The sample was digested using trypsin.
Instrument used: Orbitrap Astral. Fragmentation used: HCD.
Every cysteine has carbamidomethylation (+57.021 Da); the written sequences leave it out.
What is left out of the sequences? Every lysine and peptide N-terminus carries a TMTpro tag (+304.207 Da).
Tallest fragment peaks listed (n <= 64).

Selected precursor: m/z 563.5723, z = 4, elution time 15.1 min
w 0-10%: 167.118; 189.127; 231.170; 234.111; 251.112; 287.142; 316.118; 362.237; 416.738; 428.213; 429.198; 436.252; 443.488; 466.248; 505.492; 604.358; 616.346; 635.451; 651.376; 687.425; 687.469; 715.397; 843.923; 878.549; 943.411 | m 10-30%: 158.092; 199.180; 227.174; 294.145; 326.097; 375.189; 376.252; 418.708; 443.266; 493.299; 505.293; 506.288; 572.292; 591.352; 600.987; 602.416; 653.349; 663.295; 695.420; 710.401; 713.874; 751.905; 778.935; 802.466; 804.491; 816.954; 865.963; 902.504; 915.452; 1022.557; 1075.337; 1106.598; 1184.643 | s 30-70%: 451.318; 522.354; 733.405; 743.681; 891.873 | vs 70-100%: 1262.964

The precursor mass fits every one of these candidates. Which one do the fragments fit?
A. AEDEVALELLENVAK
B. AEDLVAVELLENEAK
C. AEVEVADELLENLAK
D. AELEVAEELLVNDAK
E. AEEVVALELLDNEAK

Option: C; peptide: AEVEVADELLENLAK.

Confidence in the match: 0.99
Identified fragments: 522.354 y2, 451.318 y1, 733.405 b4, 710.401 y10 2+, 505.293 b2, 376.252 b1, 715.397 b4-H2O, 604.358 b3, 428.213 internal ENLA, 635.451 y3, 429.198 internal ADEL